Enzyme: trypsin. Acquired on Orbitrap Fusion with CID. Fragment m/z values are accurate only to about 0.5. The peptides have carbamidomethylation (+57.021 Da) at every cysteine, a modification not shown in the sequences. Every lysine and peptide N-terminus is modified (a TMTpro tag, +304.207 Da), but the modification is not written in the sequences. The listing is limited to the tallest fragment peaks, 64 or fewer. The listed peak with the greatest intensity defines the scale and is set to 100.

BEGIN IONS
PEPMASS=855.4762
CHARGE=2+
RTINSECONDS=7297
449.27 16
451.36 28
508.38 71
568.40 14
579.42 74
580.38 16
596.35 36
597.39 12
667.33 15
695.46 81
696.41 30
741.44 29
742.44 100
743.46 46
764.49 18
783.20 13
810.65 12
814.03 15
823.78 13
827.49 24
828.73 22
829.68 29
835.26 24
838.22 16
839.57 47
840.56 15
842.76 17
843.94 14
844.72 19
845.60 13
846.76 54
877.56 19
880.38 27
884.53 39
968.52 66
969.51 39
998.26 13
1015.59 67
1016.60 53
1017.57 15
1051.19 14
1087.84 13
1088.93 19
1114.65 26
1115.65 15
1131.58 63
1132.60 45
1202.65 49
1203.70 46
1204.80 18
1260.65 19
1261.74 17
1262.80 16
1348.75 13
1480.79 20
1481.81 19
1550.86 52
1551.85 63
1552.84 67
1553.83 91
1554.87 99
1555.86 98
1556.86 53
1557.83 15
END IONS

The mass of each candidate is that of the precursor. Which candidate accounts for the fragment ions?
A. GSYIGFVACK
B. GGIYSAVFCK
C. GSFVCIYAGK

Result: C, GSFVCIYAGK. b and y ions that find a matching peak: 4 for A, 5 for B and 14 for C.

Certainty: 0.99
Peak identities:
742.44 y4
695.46 b4
579.42 y3
508.38 y2
1015.59 y6
968.52 b6
1131.58 b7
846.76 prec-H2O++
1016.60 y6 iso1
1202.65 b8
1203.70 b8 iso1
743.46 y4 iso1
1132.60 b7 iso1
969.51 b6 iso1
596.35 b3
696.41 b4 iso1
451.36 y1
1114.65 y7
827.49 a5
1261.74 y8
449.27 b2
580.38 y3 iso1
1262.80 y8 iso1
1115.65 y7 iso1
568.40 a3
1348.75 y9
597.39 b3 iso1